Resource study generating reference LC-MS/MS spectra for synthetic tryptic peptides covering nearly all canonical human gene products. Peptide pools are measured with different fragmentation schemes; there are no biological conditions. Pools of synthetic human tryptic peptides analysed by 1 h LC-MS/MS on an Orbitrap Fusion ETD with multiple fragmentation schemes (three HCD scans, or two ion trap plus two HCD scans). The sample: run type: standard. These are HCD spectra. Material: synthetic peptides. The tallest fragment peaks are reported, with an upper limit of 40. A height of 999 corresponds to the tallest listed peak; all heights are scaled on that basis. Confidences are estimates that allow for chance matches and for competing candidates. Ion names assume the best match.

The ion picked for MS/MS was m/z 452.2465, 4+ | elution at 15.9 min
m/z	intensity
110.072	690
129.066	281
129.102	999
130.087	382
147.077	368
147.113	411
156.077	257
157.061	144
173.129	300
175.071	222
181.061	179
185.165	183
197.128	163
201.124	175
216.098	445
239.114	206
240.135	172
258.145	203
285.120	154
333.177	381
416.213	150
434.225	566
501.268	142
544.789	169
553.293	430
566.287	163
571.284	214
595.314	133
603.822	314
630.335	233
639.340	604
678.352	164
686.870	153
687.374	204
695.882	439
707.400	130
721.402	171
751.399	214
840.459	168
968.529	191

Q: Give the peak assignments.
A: 147.113: y1, 333.177: y3, 434.225: y4, 571.284: y5, 968.529: y8, 553.293: y9^2, 603.822: y10^2, 639.340: y11^2, 695.882: y12^2, 201.124: b2, 416.213: b4, 686.870: b12^2, 129.102: y1-18, 130.087: y1-17, 258.145: y2-18, 544.789: y9-17^2, 630.335: y11-18^2, 687.374: y12-17^2, 751.399: y13-17^2, 173.129: a2, 147.077: int SS-28, 157.061: int SS-18, 175.071: int SS, 216.098: int SQ, 239.114: int TH, 110.072: H immonium

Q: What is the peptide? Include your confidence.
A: ISSQLATHQRIHTGEK (very high)

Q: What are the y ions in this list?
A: y1, y3, y4, y5, y8, y9, y10, y11 and y12.

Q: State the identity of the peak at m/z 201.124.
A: m/z: 201.124 | Ion: b2 | Description: the first 2 residues (IS), charge 1+

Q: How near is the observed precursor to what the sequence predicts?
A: Expected m/z 452.2459; deviation +1.4 ppm.